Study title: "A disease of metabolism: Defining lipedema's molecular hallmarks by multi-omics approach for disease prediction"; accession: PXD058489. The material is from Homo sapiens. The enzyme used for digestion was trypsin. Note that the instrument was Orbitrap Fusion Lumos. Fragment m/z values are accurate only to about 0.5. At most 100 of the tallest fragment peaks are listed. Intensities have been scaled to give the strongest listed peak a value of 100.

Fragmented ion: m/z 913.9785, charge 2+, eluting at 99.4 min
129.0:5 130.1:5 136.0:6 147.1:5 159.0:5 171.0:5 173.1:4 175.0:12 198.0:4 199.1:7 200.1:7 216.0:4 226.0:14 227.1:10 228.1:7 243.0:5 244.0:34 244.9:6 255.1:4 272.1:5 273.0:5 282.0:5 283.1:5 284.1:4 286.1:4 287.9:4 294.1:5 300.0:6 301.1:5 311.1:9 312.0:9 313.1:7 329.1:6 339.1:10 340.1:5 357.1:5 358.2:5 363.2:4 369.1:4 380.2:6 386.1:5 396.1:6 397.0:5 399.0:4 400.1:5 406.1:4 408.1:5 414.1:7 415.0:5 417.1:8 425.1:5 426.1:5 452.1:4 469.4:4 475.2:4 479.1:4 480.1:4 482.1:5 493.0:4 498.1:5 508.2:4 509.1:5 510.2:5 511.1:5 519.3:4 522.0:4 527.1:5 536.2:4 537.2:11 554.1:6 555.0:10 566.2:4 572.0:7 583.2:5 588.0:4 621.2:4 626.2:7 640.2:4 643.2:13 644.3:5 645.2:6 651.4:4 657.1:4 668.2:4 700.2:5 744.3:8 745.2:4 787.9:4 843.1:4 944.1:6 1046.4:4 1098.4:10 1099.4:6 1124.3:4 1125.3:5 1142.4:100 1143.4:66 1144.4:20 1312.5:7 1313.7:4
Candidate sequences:
  ENLGTGIPTTVTPEIER (confidence 99%)
PTMs: none; Calculated mass: 1825.9422 Da; Bonds covered: 9 of 16; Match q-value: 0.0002; Species: Homo sapiens
Peak labels:
175.0	y1
216.0	a2
226.0	b2-H2O
244.0	b2
329.1	a3
339.1	b3-H2O
357.1	b3
386.1	a4
396.1	b4-H2O
400.1	y3-NH3
414.1	b4
417.1	y3
498.1	b5-NH3
554.1	b6-H2O
555.0	b6-NH3
626.2	y5-NH3
643.2	y5
644.3	y5 iso1
668.2	b7-NH3
744.3	y6
745.2	y6 iso1
1142.4	y10
1143.4	y10 iso1
1312.5	y12